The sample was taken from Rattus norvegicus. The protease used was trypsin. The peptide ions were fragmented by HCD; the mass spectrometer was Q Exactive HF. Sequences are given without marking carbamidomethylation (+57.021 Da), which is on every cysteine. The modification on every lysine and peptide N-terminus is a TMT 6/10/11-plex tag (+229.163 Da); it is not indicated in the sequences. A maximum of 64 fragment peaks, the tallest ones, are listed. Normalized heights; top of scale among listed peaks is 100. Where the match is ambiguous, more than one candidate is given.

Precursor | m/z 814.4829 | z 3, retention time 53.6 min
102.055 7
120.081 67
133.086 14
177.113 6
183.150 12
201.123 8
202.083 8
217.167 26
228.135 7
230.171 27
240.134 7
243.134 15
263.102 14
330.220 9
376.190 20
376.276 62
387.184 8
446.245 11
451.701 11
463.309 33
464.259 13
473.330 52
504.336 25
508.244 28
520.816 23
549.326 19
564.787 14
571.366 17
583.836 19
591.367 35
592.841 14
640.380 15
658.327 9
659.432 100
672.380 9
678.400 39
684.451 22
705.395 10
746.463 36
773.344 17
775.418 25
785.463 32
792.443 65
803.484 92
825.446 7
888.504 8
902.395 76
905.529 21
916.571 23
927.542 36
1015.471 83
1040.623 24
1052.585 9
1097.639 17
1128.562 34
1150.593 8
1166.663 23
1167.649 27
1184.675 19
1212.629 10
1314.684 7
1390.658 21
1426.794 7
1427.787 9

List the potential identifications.
EVLLENLGSLEVLGSPVSK (confidence 99%)

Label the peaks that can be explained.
[(659.43, "y4"), (803.48, "y6"), (376.28, "y1"), (927.54, "b6"), (746.46, "y5"), (463.31, "y2"), (1167.65, "b9-NH3"), (230.17, "whole tag"), (1040.62, "b7"), (916.57, "y7"), (1166.66, "b9-H2O"), (684.45, "b4"), (1184.68, "b9"), (1097.64, "b8"), (571.37, "b3"), (330.22, "y4 2+"), (1427.79, "b11 iso1"), (1426.79, "b11"), (102.06, "immonium E")]
Further peaks fit a co-eluting peptide: SEPDDELLFDFLNSSQK (3+, m/z 814.76): b2 446.25, y2 504.34, y3 591.37, b4 658.33, y4 678.40, y5 792.44, b6 902.40, y6 905.53, b8 1128.56, y9 1314.68, b10 1390.66